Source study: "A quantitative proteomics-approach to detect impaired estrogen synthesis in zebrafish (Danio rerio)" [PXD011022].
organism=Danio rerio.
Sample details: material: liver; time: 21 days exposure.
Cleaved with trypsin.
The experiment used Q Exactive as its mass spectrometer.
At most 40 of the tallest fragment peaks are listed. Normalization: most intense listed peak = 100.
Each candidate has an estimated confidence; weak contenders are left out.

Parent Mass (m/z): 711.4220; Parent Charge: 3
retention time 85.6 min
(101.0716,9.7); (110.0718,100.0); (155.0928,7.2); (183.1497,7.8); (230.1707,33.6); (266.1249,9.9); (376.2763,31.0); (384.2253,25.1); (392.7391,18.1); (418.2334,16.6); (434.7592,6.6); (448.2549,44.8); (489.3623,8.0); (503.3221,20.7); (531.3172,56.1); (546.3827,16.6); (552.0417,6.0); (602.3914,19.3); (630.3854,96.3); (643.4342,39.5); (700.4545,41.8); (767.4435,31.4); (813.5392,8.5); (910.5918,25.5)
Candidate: [+229.1629]-MGLVHQLVDPLGPGLK[+229.1629]
Conf.: 99%
Molecular formula: C92[13C]8H168N22[15N]2O24S
Calculated mass: 2131.2593 Da
Share of listed intensity explained: 93%
Bonds covered: 12 of 15
Taxon: Danio rerio
Observed mass: 2131.244 Da
Ions assigned:
immonium Q 101.0716
immonium H 110.0718
intact tag 230.1707
internal HQ 266.1249
y_1+ 376.2763
b_5++ 384.2253
b_2+ 418.2334
b_6++ 448.2549
y_2+ 489.3623
a_3+ 503.3221
b_3+ 531.3172
y_3+ 546.3827
a_4+ 602.3914
b_4+ 630.3854
y_4+ 643.4342
y_5+ 700.4545
b_5+ 767.4435
y_6+ 813.5392
y_7+ 910.5918